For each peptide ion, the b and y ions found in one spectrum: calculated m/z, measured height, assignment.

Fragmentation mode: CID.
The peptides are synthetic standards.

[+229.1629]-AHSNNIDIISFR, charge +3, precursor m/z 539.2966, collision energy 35
433.74,100 "b(6)++"; 377.20,96 "b(5)++";
750.41,96 "y(6)"; 491.25,67 "b(7)++";
522.30,40 "y(4)"; 635.39,27 "y(5)";
409.22,19 "y(3)"; 320.17,17 "b(4)++";
438.27,12 "b(2)"; 604.34,10 "b(9)++";
863.50,10 "y(7)"; 547.79,8 "b(8)++";
639.34,8 "b(4)"; 525.30,6 "b(3)";
977.54,6 "y(8)"; 753.38,4 "b(5)";
322.19,3 "y(2)"; 647.85,3 "b(10)++";
175.12,2 "y(1)"; 219.64,2 "b(2)++";
263.15,2 "b(3)++"; 301.21,1 "b(1)";
721.39,1 "b(11)++"; 981.50,1 "b(7)"

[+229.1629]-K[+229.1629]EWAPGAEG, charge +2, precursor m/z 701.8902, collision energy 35
664.37,100 "b(8)++"; 973.59,95 "b(4)";
599.85,67 "b(7)++"; 487.30,57 "b(4)++";
430.19,53 "y(5)"; 564.33,26 "b(6)++";
902.55,24 "b(3)"; 716.47,14 "b(2)";
587.43,9 "b(1)"; 501.23,8 "y(6)";
535.82,6 "b(5)++"; 687.31,2 "y(7)";
816.35,2 "y(8)"; 1198.70,2 "b(7)";
276.12,1 "y(3)"; 333.14,1 "y(4)"

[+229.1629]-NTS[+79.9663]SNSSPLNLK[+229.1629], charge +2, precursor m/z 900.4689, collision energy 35
813.54,100 "y(5)"; 1188.68,42 "y(9)";
376.28,36 "y(1)"; 987.60,33 "y(7)";
603.40,30 "y(3)"; 489.36,18 "y(2)";
344.21,15 "b(1)"; 1101.65,15 "y(8)";
716.49,12 "y(4)"; 445.26,9 "b(2)";
728.87,9 "y(11)++"; 1197.54,9 "b(9)";
1311.58,9 "b(10)"; 1424.66,9 "b(11)";
612.26,6 "b(3)"; 699.29,6 "b(4)";
1084.45,6 "b(8)"; 1355.68,6 "y(10)";
1456.72,6 "y(11)"; 678.34,3 "y(10)++"

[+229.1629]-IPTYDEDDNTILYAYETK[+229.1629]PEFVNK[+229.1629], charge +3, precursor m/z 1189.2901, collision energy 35
1612.31,100 "y(23)++"; 962.55,40 "y(6)";
1302.66,31 "b(18)++"; 1489.24,30 "b(21)++";
1030.58,15 "y(13)++"; 1538.78,14 "b(22)++";
1319.81,13 "y(7)"; 1374.21,12 "y(19)++";
1595.80,12 "b(23)++"; 819.45,11 "b(5)";
1137.64,11 "y(15)++"; 1431.73,10 "y(20)++";
589.39,9 "y(3)"; 710.93,9 "y(8)++";
892.50,9 "y(11)++"; 974.04,9 "y(12)++";
490.32,8 "y(2)"; 856.98,8 "y(10)++";
1252.18,8 "y(17)++"; 1420.86,8 "y(8)";
376.28,7 "y(1)"; 1063.51,7 "b(7)";
1784.00,7 "y(11)"; 660.41,6 "y(7)++";
736.46,6 "y(4)"; 1549.90,6 "y(9)";
1712.96,6 "y(10)"; 343.25,5 "b(1)";
775.45,5 "y(9)++"; 948.49,4 "b(6)";
1194.66,4 "y(16)++"; 1506.72,4 "b(11)";
1087.12,3 "y(14)++"; 1178.54,3 "b(8)";
1309.69,3 "y(18)++"; 1393.63,3 "b(10)";
1415.71,3 "b(20)++"; 1513.26,3 "y(21)++";
1563.78,3 "y(22)++"; 1619.80,3 "b(12)";
1782.86,3 "b(13)"; 1947.06,3 "y(12)";
541.35,2 "b(3)"; 704.42,2 "b(4)";
865.50,2 "y(5)"; 1292.58,2 "b(9)";
1853.90,2 "b(14)"

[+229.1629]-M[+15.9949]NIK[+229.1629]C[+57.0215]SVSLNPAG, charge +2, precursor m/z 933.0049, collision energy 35
811.44,100 "b(10)++"; 895.49,20 "b(12)++";
754.42,14 "b(9)++"; 697.88,9 "b(8)++";
859.97,8 "b(11)++"; 654.36,6 "b(7)++";
1307.72,3 "b(7)"; 1507.84,3 "b(9)";
1621.88,3 "b(10)"; 358.17,2 "y(4)";
604.33,2 "b(3)"; 657.36,2 "y(7)";
904.42,2 "y(9)"; 961.59,2 "b(4)";
1261.68,2 "y(10)"; 558.29,1 "y(6)";
744.39,1 "y(8)"; 1394.75,1 "b(8)"

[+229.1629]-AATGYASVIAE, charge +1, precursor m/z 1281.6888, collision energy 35
1063.60,100 "b(9)"; 950.51,60 "b(8)";
1134.64,58 "b(10)"; 851.45,49 "b(7)";
764.41,32 "b(6)"; 693.38,25 "b(5)";
530.31,9 "b(4)"; 473.29,4 "b(3)"

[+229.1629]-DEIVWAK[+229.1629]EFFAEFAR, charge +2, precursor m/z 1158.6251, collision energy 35
986.53,100 "y(14)++"; 1630.86,31 "y(11)";
887.44,29 "y(7)"; 587.32,28 "b(3)";
1071.57,22 "b(14)++"; 1444.78,22 "y(10)";
686.39,21 "b(4)"; 922.01,20 "y(13)++";
474.24,15 "b(2)"; 815.93,15 "y(11)++";
1729.93,15 "y(12)"; 865.47,14 "y(12)++";
943.51,14 "b(6)"; 1016.48,13 "y(8)";
1972.05,13 "y(14)"; 1429.81,12 "b(8)";
1373.74,11 "y(9)"; 345.20,10 "b(1)";
898.00,10 "b(11)++"; 788.94,9 "b(9)++";
872.47,9 "b(5)"; 962.52,8 "b(12)++";
687.37,7 "y(9)++"; 740.37,7 "y(6)";
862.48,7 "b(10)++"; 1036.05,7 "b(13)++";
393.22,6 "y(3)"; 593.30,6 "y(5)";
722.89,6 "y(10)++"; 1300.77,6 "b(7)";
1576.88,6 "b(9)"; 1843.01,6 "y(13)";
1924.03,4 "b(12)"; 444.22,3 "y(7)++";
522.27,3 "y(4)"; 715.41,3 "b(8)++";
1723.95,2 "b(10)"; 1794.98,2 "b(11)"

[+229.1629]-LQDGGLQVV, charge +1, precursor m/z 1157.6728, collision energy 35
1040.59,100 "b(8)"; 941.53,60 "b(7)";
586.34,43 "b(3)"; 572.34,33 "y(6)";
813.47,21 "b(6)"; 700.38,12 "b(5)";
471.31,5 "b(2)"; 643.36,4 "b(4)";
815.43,3 "y(8)"; 458.30,2 "y(4)";
515.32,2 "y(5)"; 687.37,2 "y(7)"

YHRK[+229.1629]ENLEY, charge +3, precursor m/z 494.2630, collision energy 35
650.35,100 "b(8)++"; 585.83,23 "b(7)++";
182.08,9 "y(1)"; 529.29,7 "b(6)++";
590.83,7 "y(7)++"; 659.36,5 "y(8)++";
472.27,4 "b(5)++"; 301.13,2 "b(2)";
407.75,2 "b(4)++"; 457.23,2 "b(3)"

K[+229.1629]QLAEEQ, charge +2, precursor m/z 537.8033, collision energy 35
464.77,100 "b(6)++"; 928.53,99 "b(6)";
799.49,90 "b(5)"; 486.32,74 "b(2)";
670.44,61 "b(4)"; 599.41,31 "b(3)";
476.20,24 "y(4)"; 589.28,21 "y(5)";
276.12,18 "y(2)"; 405.16,18 "y(3)";
400.25,14 "b(5)++"; 335.73,3 "b(4)++";
717.34,2 "y(6)"

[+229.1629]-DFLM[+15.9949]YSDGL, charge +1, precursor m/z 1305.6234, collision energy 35
1117.51,100 "b(7)"; 1174.53,40 "b(8)";
605.35,31 "b(3)"; 752.39,22 "b(4)";
915.45,22 "b(5)"; 492.27,12 "b(2)";
1002.48,12 "b(6)"; 961.43,3 "y(8)";
701.28,1 "y(6)"

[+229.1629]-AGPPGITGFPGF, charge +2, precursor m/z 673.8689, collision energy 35
1027.58,100 "b(9)"; 320.16,58 "y(3)";
722.44,10 "b(6)"; 625.30,8 "y(6)";
823.49,7 "b(7)"; 524.25,4 "y(5)";
880.51,4 "b(8)"; 467.23,3 "y(4)";
301.21,1 "b(1)"; 609.36,1 "b(5)"

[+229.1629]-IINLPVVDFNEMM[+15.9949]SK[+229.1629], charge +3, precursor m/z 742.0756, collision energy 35
683.47,100 "b(4)"; 376.28,87 "y(1)";
463.31,87 "y(2)"; 610.34,81 "y(3)";
978.65,58 "b(7)"; 879.59,52 "b(6)";
1093.68,32 "b(8)"; 566.27,26 "y(7)++";
673.32,26 "y(9)++"; 1240.75,24 "b(9)";
984.47,21 "y(6)"; 722.85,19 "y(10)++";
870.43,19 "y(5)"; 623.79,18 "y(8)++";
771.38,15 "y(11)++"; 371.20,13 "y(4)++";
570.38,13 "b(3)"; 343.25,11 "b(1)";
1354.79,11 "b(10)"; 1483.84,11 "b(11)";
456.34,10 "b(2)"; 492.74,10 "y(6)++";
941.49,10 "y(14)++"; 1246.56,10 "y(8)";
780.52,6 "b(5)"; 827.92,6 "y(12)++";
1131.54,6 "y(7)"; 305.68,5 "y(3)++";
884.94,5 "y(13)++"; 435.72,3 "y(5)++";
1345.63,3 "y(9)"; 1614.88,3 "b(12)"

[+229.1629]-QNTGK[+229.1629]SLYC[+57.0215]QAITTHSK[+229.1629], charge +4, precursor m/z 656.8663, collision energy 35
855.46,100 "b(11)++"; 463.31,57 "y(2)";
600.37,47 "y(3)"; 819.94,47 "b(10)++";
594.36,46 "b(7)++"; 630.34,46 "b(4)";
912.00,45 "b(12)++"; 675.89,44 "b(8)++";
802.46,40 "y(5)"; 376.28,34 "y(1)";
637.84,34 "y(9)++"; 755.91,26 "b(9)++";
701.41,25 "y(4)"; 962.52,19 "b(13)++";
494.30,15 "b(5)++"; 537.82,15 "b(6)++";
750.40,15 "b(16)+++"; 300.69,13 "y(3)++";
721.39,12 "b(15)+++"; 472.27,11 "b(2)";
1013.05,9 "b(14)++"; 573.32,6 "b(3)";
718.40,6 "y(15)+++"; 719.37,6 "y(10)++";
915.55,6 "y(6)"; 351.21,5 "y(4)++";
401.73,5 "y(5)++"; 684.72,5 "y(14)+++";
493.80,4 "y(7)++"; 557.82,4 "y(8)++";
775.91,4 "y(11)++"; 329.53,3 "y(7)+++";
358.23,3 "b(1)"; 458.28,3 "y(6)++";
517.61,3 "y(11)+++"; 546.62,3 "y(12)+++";
665.71,3 "y(13)+++"; 479.92,2 "y(10)+++";
986.58,2 "y(7)"; 987.60,2 "b(5)";
1077.09,2 "y(15)++"; 268.16,1 "y(5)+++";
305.85,1 "y(6)+++"; 372.22,1 "y(8)+++";
1081.58,1 "b(15)++"